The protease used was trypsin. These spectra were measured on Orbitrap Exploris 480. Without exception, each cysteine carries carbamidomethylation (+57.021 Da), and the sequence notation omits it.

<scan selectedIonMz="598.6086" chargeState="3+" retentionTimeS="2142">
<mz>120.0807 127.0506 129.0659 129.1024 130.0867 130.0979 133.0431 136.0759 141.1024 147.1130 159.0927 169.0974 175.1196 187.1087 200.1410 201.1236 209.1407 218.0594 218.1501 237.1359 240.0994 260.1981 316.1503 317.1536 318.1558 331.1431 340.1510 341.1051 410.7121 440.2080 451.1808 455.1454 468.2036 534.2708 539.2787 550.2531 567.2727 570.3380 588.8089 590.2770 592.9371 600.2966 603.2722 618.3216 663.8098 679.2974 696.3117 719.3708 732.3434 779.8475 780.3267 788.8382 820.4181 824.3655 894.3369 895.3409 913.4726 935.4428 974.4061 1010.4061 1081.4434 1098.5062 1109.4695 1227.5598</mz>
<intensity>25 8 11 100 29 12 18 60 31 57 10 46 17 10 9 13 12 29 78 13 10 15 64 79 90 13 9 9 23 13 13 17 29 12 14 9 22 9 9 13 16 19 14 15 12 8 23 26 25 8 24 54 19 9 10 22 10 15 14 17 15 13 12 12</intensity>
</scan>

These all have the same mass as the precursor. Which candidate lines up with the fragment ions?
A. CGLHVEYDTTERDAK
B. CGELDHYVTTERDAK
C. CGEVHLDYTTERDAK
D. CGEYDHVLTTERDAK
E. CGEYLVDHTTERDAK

A - CGLHVEYDTTERDAK.

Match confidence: very high, 99%
Annotation: 129.1024 -> y1-18, 130.0867 -> y1-17, 133.0431 -> a1, 136.0759 -> imm. Y, 147.1130 -> y1, 200.1410 -> y2-18, 201.1236 -> y2-17, 209.1407 -> int(HV-28), 218.0594 -> b2, 218.1501 -> y2, 237.1359 -> int(HV), 316.1503 -> y3-17, 331.1431 -> b3, 410.7121 -> y7^2, 440.2080 -> a4, 468.2036 -> b4, 539.2787 -> a5, 567.2727 -> b5, 592.9371 -> precursor-17^3, 618.3216 -> y5, 663.8098 -> y11^2, 696.3117 -> b6, 719.3708 -> y6, 732.3434 -> y12^2, 780.3267 -> b13-17^2, 788.8382 -> b13^2, 820.4181 -> y7, 824.3655 -> b14^2, 935.4428 -> y8, 974.4061 -> b8, 1098.5062 -> y9, 1227.5598 -> y10